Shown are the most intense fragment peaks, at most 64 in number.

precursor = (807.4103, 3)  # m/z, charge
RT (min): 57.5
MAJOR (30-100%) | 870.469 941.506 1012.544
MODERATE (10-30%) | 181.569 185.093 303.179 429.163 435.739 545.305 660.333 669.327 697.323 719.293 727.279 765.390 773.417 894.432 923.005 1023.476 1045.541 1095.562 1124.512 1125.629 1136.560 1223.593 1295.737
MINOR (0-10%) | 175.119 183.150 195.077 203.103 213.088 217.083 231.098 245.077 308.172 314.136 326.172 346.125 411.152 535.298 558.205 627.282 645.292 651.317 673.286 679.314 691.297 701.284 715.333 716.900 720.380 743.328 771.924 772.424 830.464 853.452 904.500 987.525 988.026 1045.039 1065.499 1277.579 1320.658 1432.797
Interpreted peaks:
175.119: y1+
303.179: y2+
545.305: y4+
660.333: y5+
773.417: y6+
870.469: y7+
435.739: y7++
941.506: y8+
1012.544: y9+
1125.629: y10+
1295.737: y11+
1432.797: y12+
716.900: y12++
830.464: y14++
923.005: y16++
987.525: y17++
1045.039: y18++
1095.562: y19++
231.098: b2+
853.452: y7-NH3+
771.924: y13-H2O++
772.424: y13-NH3++
213.088: b2-H2O+
314.136: b3-H2O+
429.163: b4-H2O+
558.205: b5-H2O+
1277.579: b11-H2O+
203.103: a2+
217.083: internal TD
245.077: internal DE
308.172: internal HK[+42.0106]
326.172: internal PLD
346.125: internal TDE
535.298: internal VQHK[+42.0106]
988.026: y17++ isotope
1045.541: y18++ isotope
Sequence: ETTDEGQVQHK[+42.0106]LAAPLDLEQR (confidence 99%)
PTMs: acetylation on K11
Calculated mass: 2419.1979 Da
Precursor mass error: +4.6 ppm
Share of listed intensity explained: 65%
Bond coverage: 16 of 20
Species: Saccharomyces cerevisiae
Order taken from the database: E1-T2, G6-Q7, V8-Q9, L18-E19

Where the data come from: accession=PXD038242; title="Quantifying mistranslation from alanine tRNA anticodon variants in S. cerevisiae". Taxon: Saccharomyces cerevisiae. Sample conditions: material: cells; medium: medium lacking leucine and uracil. The proteins were cleaved with trypsin. Instrument used: Orbitrap Eclipse. Fragmentation used: HCD.